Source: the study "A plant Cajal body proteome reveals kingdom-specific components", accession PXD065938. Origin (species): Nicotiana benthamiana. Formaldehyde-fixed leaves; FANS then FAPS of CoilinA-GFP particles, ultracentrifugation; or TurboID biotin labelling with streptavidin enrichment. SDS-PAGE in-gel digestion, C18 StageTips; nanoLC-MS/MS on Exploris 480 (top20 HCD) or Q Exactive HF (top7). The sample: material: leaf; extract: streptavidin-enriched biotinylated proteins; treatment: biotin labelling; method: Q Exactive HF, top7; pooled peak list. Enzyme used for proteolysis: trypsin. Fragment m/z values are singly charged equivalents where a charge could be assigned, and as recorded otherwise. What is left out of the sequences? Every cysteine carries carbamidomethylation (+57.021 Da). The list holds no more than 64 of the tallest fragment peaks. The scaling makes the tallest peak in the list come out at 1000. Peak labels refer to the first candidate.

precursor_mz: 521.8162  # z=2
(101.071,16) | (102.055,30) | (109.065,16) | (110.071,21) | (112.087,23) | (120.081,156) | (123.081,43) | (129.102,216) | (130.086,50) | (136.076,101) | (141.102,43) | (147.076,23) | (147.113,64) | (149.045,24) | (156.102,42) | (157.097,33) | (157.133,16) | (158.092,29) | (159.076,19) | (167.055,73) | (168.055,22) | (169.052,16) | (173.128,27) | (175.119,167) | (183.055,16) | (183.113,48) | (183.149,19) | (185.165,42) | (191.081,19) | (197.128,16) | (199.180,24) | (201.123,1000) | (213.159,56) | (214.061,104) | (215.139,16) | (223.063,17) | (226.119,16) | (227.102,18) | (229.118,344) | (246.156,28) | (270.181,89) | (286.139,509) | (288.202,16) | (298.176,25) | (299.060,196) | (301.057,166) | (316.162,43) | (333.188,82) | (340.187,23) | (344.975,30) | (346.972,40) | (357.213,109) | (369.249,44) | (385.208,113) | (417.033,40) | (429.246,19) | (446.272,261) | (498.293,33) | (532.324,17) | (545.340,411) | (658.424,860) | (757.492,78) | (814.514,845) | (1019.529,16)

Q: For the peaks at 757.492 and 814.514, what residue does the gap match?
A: The difference is 57.022, which corresponds to glycine (G), residue mass 57.021.

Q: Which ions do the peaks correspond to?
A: y1 at 175.119; y2 at 246.156; y3 at 333.188; y4 at 446.272; y5 at 545.340; y6 at 658.424; y7 at 757.492; y8 at 814.514; b2 at 229.118; b3 at 286.139; b4 at 385.208; b5 at 498.293; y1-NH3 at 158.092; y3-NH3 at 316.162; y4-NH3 at 429.246; a2 at 201.123; a4 at 357.213; internal GV-CO at 129.102; internal GV at 157.097; internal SA at 159.076; internal VL-CO at 185.165; internal VL at 213.159; internal IGV at 270.181; internal GVLV at 369.249; imm R-NH3 at 112.087

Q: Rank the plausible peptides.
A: DIGVLVISAR
ID confidence: confident, 99%

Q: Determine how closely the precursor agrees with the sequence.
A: With a calculated m/z of 521.8164, the error comes to -0.4 ppm.

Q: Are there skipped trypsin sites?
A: Zero missed sites.

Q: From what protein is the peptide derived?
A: Eukaryotic peptide chain release factor GTP-binding subunit ERF3A-like isoform X1 (LOC104229352, A0A1U7X1C8, Nicotiana sylvestris), residues 207 to 216; it is shared, with other genes numbering 5.

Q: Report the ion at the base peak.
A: For m/z 201.123, the assignment is a2: the first 2 residues (DI), charge 1+, minus CO.